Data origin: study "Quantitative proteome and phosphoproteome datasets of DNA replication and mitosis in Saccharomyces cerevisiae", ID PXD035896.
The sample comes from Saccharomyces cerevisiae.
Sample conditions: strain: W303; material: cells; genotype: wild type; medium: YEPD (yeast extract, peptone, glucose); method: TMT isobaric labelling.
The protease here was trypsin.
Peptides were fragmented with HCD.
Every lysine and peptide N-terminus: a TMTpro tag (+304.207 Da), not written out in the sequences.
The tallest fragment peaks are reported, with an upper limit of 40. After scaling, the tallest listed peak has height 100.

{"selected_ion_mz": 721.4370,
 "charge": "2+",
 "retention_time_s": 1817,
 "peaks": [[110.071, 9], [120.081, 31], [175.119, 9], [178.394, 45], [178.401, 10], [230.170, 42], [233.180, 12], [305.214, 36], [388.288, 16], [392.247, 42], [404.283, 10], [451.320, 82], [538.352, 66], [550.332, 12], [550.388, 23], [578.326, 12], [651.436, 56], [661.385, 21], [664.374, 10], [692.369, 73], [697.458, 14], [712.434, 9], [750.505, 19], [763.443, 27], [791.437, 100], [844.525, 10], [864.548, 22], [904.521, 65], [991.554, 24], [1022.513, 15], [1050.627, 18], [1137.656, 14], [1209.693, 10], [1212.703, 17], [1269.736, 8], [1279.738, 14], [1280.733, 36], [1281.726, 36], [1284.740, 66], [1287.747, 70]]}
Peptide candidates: {"SWNVISK": "99%"}
Modifications: only the fixed ones | Calculated mass: 1440.8586 Da | Error: +0.6 ppm | Bond coverage: 6 of 6 | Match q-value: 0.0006 | From protein: Mitochondrial import inner membrane translocase subunit TIM13 (TIM13, P53299) | Location: 84-90 | Protein's organism: Saccharomyces cerevisiae | Order taken from the database: none
Fragment assignments: cleaved tag (305.214); b1 (392.247); y1 (451.320); y2 (538.352); a2 (550.332); b2 (578.326); y3 (651.436); a3 (664.374); b3 (692.369); p-H2O 2+ (712.434); y4 (750.505); a4 (763.443); b4 (791.437); y5 (864.548); b5 (904.521); b6 (991.554); y6 (1050.627)